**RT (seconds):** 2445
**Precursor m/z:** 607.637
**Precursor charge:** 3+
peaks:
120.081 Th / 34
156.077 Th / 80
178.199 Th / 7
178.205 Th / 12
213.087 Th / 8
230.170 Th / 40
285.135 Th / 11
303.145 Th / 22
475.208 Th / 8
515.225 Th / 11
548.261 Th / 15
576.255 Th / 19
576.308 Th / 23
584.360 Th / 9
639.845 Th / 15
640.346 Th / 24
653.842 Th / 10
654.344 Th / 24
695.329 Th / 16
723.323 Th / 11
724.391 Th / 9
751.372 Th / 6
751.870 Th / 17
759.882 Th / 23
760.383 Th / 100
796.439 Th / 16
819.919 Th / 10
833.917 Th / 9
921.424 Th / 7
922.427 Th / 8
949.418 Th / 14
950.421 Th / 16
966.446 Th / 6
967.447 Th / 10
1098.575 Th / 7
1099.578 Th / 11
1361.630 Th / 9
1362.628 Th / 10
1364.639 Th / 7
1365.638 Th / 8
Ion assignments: 156.077 = y_1+; 303.145 = y_2+; 515.225 = y_4+; 1098.575 = y_7+; 475.208 = b_4+; 576.255 = b_5+; 723.323 = b_6+; 949.418 = b_8+; 653.842 = b_9++; 759.882 = b_11++; 285.135 = y_2-H2O+; 751.372 = b_11-NH3++; 548.261 = a_5+; 695.329 = a_6+; 921.424 = a_8+; 584.360 = int PEK[+229.1629]; 796.439 = int PEK[+229.1629]PD; 120.081 = imm(F); 230.170 = whole tag; 950.421 = b_8+ M+1
Plausible peptides: {"RTGC[+57.0215]TFPEK[+229.1629]PDFH": "99%"}
Mods: carbamidomethylation on C4 and a TMT 6/10/11-plex tag on K9; Formula: C78[13C]4H122N21[15N]O23S; Theoretical neutral mass: 1819.8878 Da; Share of listed intensity explained: 53%; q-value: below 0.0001; Protein: Adenosine kinase (Adk, P55264); Position in protein: 349-361

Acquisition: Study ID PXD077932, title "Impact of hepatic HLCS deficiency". Species of origin: Mus musculus. Sample conditions: run type: fraction series; material: liver; genotype: Hlcs floxed; time: 24 h fasted; tmt mix: eGFP-injected control and iCre-injected Hlcs liver knockout; fraction: 17. Peptides were produced with trypsin as the protease. Peptides were fragmented with HCD and the spectra were recorded on Orbitrap Fusion Lumos.